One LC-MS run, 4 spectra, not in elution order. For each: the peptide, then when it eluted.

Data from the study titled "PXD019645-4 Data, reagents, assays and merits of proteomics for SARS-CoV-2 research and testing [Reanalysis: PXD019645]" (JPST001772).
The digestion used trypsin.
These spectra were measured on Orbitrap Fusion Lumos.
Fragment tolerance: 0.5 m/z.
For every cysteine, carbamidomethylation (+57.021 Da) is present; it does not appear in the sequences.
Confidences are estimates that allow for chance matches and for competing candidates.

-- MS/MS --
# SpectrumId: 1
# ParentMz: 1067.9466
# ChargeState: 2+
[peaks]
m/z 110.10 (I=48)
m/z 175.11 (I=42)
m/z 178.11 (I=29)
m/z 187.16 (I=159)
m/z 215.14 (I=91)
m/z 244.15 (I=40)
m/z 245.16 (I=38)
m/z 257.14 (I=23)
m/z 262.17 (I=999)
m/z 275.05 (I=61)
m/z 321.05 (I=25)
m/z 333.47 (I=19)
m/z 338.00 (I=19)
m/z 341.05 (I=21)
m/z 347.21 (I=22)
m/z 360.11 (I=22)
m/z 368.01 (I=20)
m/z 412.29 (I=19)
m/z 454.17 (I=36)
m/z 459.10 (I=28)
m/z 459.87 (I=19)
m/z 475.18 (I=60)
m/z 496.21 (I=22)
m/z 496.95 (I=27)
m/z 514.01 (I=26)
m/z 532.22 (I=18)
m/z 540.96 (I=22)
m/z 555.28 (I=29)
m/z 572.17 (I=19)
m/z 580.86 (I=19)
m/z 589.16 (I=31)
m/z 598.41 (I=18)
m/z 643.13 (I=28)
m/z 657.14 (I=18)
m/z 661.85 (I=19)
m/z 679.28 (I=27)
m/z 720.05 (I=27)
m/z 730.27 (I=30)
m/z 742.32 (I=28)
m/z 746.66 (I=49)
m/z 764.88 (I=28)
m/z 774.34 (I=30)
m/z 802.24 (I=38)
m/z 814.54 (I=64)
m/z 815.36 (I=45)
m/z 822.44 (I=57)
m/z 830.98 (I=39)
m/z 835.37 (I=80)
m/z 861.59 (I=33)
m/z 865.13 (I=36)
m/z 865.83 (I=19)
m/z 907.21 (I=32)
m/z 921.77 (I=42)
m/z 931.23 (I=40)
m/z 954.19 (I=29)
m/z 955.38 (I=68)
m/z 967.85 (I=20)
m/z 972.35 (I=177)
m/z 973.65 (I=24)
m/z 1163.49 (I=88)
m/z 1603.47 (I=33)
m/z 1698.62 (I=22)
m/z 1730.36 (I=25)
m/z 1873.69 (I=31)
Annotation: y2 = 262.17 | y8 = 972.35 | a2 = 187.16 | b2 = 215.14 | b9 = 1163.49 | y7 = 835.37 | y8-NH3 = 955.38 | b4 = 475.18 | imm(H) = 110.10 | y1 = 175.11 | y2-H2O = 244.15 | y13++ = 830.98 | b15 = 1873.69 | b11++ = 679.28 | y3-NH3 = 360.11 | y4-H2O = 496.21
Matches:
1. TLMECCRPDHGYTHDSR | 99%
RT: 4.4 min

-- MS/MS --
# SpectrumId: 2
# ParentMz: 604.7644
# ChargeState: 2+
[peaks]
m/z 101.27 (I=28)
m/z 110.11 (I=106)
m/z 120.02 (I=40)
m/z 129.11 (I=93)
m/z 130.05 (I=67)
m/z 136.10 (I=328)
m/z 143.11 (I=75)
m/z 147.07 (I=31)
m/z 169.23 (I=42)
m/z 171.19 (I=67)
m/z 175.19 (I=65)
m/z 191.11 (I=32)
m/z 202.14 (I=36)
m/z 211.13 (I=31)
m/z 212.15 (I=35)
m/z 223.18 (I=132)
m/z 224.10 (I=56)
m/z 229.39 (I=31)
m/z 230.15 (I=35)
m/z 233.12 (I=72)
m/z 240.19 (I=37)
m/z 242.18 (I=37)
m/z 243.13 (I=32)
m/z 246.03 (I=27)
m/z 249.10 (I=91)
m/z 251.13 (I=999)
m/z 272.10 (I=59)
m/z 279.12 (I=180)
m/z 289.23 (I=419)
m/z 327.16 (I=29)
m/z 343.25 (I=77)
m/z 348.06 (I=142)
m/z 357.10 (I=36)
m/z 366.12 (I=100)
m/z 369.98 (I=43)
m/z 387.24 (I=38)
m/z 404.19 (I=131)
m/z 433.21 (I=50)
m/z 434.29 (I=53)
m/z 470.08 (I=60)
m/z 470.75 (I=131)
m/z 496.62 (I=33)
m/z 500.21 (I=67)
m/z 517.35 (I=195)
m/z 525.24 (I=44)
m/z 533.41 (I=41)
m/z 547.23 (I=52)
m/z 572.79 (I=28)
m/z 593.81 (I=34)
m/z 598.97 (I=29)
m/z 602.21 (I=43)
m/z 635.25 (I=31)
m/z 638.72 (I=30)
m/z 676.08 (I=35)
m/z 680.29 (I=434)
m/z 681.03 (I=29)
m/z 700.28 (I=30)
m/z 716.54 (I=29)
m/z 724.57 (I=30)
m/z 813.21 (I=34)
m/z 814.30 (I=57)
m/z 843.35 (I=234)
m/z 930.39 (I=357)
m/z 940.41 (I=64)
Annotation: a2 = 251.13 | y5 = 680.29 | y2 = 289.23 | y7 = 930.39 | imm(Y) = 136.10 | y6 = 843.35 | y4 = 517.35 | b2 = 279.12 | b3-H2O = 348.06 | y3 = 404.19 | b3 = 366.12 | y4-NH3 = 500.21 | y1 = 175.19 | y2-NH3 = 272.10 | y8++ = 547.23 | y3-NH3 = 387.24
Matches:
1. DYSYYLDNR | 99%
RT: 9.7 min

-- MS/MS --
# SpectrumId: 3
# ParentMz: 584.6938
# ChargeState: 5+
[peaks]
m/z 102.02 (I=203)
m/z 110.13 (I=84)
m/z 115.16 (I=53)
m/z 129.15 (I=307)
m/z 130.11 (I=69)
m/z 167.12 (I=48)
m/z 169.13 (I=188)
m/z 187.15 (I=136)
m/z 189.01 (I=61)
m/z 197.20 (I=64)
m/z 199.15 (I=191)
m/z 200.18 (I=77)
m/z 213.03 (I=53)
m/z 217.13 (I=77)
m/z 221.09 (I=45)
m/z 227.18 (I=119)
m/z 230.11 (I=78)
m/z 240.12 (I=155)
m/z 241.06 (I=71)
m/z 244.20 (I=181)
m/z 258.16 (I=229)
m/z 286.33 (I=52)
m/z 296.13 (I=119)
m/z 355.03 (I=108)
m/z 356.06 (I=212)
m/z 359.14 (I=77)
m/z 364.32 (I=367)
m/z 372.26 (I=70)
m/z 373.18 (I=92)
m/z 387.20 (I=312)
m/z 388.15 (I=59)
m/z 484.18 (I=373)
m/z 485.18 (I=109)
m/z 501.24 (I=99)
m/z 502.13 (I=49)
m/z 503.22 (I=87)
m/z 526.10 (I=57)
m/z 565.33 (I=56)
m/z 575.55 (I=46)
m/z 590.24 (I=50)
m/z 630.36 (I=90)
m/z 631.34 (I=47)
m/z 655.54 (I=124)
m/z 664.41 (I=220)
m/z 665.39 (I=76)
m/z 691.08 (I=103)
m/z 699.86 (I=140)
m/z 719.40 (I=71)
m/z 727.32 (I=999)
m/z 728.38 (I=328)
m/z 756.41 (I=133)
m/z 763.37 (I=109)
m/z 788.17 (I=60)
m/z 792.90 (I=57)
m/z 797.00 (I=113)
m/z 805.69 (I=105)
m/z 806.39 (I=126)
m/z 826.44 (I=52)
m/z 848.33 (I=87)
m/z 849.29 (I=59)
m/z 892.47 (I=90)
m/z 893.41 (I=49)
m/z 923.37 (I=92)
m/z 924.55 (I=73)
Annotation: y6 = 727.32 | y4-NH3 = 484.18 | y6++ = 364.32 | y6 13C = 728.38 | y1-H2O = 129.15 | y2 = 244.20 | b13++ = 699.86 | b14++ = 756.41 | b15++ or y21+++ = 806.39 | y11++ = 655.54 | y2-NH3 = 227.18 | b15-H2O++ = 797.00 | y4-NH3 13C = 485.18 | y4 = 501.24 | y8 = 923.37 | y5 = 630.36 | b5 = 503.22 | b8 = 848.33 | imm(H) = 110.13 | b7 = 719.40 | y3 = 372.26 | b8 13C = 849.29 | y7 = 826.44 | b6 = 590.24
Matches:
1. AKDTSSEEVNLSHIVPCEPVPEEKPK | 99%
RT: 8.7 min

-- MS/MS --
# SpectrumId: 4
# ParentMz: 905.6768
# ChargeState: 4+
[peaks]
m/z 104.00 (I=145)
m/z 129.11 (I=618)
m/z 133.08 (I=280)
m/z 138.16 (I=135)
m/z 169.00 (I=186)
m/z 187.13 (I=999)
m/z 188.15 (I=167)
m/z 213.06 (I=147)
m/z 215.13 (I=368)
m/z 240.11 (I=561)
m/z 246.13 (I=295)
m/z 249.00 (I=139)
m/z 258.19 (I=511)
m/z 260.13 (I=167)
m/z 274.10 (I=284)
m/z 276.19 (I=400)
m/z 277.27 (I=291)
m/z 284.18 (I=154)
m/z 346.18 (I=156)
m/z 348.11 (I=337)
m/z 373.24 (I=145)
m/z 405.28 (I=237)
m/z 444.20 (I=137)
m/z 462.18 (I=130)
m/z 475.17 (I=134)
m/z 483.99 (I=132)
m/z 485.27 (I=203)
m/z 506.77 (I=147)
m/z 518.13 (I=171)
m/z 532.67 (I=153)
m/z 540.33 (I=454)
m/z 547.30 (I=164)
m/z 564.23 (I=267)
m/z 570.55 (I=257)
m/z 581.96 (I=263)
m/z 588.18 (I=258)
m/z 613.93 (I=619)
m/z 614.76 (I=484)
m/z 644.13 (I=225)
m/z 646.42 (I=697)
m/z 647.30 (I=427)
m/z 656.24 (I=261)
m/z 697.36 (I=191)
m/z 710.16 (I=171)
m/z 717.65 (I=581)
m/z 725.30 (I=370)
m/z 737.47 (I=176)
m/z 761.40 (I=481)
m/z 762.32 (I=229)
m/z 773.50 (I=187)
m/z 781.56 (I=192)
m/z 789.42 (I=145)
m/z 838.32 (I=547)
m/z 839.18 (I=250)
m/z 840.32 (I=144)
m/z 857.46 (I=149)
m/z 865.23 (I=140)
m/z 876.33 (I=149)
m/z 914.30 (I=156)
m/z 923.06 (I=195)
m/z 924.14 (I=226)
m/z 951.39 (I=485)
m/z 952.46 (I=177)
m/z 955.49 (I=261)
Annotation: a2 = 187.13 | y5 = 646.42 | b10++ = 613.93 | y1-H2O = 129.11 | b7 = 838.32 | y2-H2O = 258.19 | b8 = 951.39 | y6 = 761.40 | b9++ = 540.33 | y2 = 276.19 | b6 = 725.30 | b2 = 215.13 | b5 = 588.18 | b7 13C = 839.18 | y6 13C = 762.32 | y14++ = 781.56 | a6 = 697.36 | b8 13C = 952.46 | y4 = 547.30 | b3 = 346.18 | y7 = 876.33 | imm(M) = 104.00
Matches:
1. DVMQNHLLQM(ox)LCLVAM(ox)EKPASTNSDDVRDEK | 99%
RT: 12.3 min